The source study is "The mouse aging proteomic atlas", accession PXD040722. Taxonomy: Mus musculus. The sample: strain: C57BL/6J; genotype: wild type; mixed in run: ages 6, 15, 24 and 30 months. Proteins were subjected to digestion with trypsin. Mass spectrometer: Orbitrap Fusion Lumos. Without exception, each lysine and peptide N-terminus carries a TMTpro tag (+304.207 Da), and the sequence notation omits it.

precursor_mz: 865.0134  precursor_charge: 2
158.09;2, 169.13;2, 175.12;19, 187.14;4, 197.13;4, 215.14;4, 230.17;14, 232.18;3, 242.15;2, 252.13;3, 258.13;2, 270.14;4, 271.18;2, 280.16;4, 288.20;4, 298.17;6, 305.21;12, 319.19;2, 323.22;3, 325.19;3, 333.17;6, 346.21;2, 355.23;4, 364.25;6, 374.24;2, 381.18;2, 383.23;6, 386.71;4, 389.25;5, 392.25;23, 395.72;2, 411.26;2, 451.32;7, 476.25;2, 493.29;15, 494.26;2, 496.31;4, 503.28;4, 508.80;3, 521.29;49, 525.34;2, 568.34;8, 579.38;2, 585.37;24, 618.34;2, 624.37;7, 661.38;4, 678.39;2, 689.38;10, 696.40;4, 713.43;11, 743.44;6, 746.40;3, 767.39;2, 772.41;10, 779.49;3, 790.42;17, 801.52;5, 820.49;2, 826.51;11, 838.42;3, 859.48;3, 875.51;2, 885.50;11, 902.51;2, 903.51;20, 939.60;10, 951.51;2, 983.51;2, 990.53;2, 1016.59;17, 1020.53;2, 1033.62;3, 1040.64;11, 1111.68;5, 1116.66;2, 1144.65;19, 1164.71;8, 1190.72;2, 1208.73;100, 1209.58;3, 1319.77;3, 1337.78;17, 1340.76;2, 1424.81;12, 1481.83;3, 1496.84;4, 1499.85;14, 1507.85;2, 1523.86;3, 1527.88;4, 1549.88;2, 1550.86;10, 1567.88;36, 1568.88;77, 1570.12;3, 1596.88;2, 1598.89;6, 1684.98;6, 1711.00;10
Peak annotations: 175.12 is y1 +R | 288.20 is y2 +I | 389.25 is y3 +T | 585.37 is y5 +PV | 713.43 is y6 +Q | 826.51 is y7 +L | 939.60 is y8 +L | 1040.64 is y9 +T | 1111.68 is y10 +A | 1208.73 is y11 +P | 1337.78 is y12 +E | 392.25 is b1 +S | 521.29 is b2 +E | 618.34 is b3 +P | 689.38 is b4 +A | 790.42 is b5 +T | 903.51 is b6 +L | 1016.59 is b7 +L | 1144.65 is b8 +Q | 1340.76 is b10 +PV | 158.09 is y1-NH3 | 271.18 is y2-NH3 | 568.34 is y5-NH3 | 696.40 is y6-NH3 | 1190.72 is y11-H2O | 1319.77 is y12-H2O | 503.28 is b2-H2O | 772.41 is b5-H2O | 885.50 is b6-H2O | 364.25 is a1 | 493.29 is a2 | 661.38 is a4 | 875.51 is a6 | 1116.66 is a8 | 169.13 is int(PV-CO) | 187.14 is int(TL-CO) | 197.13 is int(PV) | 215.14 is int(TL) | 242.15 is int(LQ) | 252.13 is int(PAT-H2O) | 270.14 is int(PAT) | 280.16 is int(PVT-H2O) | 298.17 is int(PVT) | 325.19 is int(QPV) | 355.23 is int(LLQ) | 383.23 is int(PATL) | 411.26 is int(PVTI) | 496.31 is int(PATLL) | 624.37 is int(PATLLQ) | 305.21 is tag ion
Match: SEPATLLQPVTIR
Probability: 0.99
Mods: only the fixed ones
Formula: C71[13C]7H134N18[15N]2O23
Calculated monoisotopic mass: 1728.0106 Da
Precursor error: +0.9 ppm
Matched intensity: 63%
Bonds covered: 11 of 12
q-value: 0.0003
Organism: Mus musculus
Observed mass: 1728.012 Da
Stretches of unproven order: P9-V10